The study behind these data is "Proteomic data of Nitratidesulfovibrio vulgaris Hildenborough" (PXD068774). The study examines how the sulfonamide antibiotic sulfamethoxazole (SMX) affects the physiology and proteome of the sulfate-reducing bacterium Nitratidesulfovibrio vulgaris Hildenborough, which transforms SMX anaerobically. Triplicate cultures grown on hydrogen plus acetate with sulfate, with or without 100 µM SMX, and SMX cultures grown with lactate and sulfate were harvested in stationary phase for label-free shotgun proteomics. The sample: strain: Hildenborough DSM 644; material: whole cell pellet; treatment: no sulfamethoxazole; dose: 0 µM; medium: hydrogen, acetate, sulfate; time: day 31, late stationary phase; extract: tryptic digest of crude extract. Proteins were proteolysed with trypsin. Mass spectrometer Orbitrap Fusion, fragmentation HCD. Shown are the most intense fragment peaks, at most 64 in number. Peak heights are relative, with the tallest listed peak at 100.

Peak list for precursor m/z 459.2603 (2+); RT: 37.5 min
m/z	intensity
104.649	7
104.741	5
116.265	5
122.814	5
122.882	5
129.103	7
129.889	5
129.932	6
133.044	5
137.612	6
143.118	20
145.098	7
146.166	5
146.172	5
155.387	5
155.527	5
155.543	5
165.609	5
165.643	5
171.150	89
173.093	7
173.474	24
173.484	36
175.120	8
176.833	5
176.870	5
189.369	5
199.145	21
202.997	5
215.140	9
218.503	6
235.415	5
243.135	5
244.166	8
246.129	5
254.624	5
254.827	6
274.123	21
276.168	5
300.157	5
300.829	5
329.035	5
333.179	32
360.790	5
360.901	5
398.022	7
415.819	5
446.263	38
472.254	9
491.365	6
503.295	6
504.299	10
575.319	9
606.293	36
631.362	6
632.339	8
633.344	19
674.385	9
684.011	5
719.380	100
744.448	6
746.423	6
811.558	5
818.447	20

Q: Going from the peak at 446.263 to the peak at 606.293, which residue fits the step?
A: The step is 160.030; cysteine (C) with carbamidomethylation has residue mass 160.031 and matches it.

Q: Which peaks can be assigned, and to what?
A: 333.179 y3 +GEK; 446.263 y4 +I; 606.293 y5 +C[+57.0215]; 719.380 y6 +L; 818.447 y7 +V; 199.145 b2 +VV; 129.103 y1-H2O; 171.150 a2; 246.129 internal LC[+57.0215]-CO; 274.123 internal LC[+57.0215]; 300.157 internal IGE; 133.044 Imm-C(cam)

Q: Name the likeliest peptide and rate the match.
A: VVLC[+57.0215]IGEK, probability 99%